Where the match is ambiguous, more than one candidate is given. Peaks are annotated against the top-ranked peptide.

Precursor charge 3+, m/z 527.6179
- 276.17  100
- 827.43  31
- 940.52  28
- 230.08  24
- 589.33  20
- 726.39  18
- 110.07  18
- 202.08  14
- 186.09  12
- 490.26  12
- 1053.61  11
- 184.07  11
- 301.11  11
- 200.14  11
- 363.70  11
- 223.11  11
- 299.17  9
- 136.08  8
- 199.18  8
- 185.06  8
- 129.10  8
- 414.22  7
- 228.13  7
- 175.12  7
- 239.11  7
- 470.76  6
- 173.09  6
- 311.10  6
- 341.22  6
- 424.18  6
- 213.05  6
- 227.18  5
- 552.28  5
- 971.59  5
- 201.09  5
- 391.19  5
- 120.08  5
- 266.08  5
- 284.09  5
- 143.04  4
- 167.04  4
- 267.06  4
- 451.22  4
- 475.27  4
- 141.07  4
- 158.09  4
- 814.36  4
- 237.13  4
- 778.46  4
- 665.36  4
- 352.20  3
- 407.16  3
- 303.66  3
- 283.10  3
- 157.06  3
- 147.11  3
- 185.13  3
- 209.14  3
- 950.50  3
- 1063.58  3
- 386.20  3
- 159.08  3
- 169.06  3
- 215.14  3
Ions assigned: y2+ (276.17), y7+ (827.43), y8+ (940.52), b2+ (230.08), y5+ (589.33), y6+ (726.39), immonium H (110.07), a2+ (202.08), internal-AN (186.09), y4+ (490.26), y9+ (1053.61), b3+ (301.11), internal-NL-CO (200.14), y6++ (363.70), internal-ANL (299.17), internal-LL-CO (199.18), y7++ (414.22), internal-NL (228.13), y1+ (175.12), internal-TH (239.11), y8++ (470.76), internal-NLL (341.22), b2-NH3+ (213.05), internal-LL (227.18), y3+ (391.19), b3-NH3+ (284.09), y1-NH3+ (158.09), internal-HV (237.13), internal-LTH (352.20), b3-H2O+ (283.10), internal-HV-CO (209.14), internal-LT (215.14)
Ranked matches:
1. NDANLLLTHVVDTR | 99%
Mods: none; Precursor error: +0.0 ppm; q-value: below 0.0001; Protein match: Universal stress protein (IGS65_009305, A0AAX1K329)

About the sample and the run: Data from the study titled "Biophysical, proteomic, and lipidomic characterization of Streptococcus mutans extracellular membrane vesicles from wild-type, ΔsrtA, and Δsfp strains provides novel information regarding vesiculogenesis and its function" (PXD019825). The sample is from Streptococcus mutans serotype C. The sample: material: cytoplasmic membrane; medium: Terleckyj defined medium; genotype: wild type. The proteins had been digested by trypsin. Tandem mass spectra were obtained on Q Exactive HF.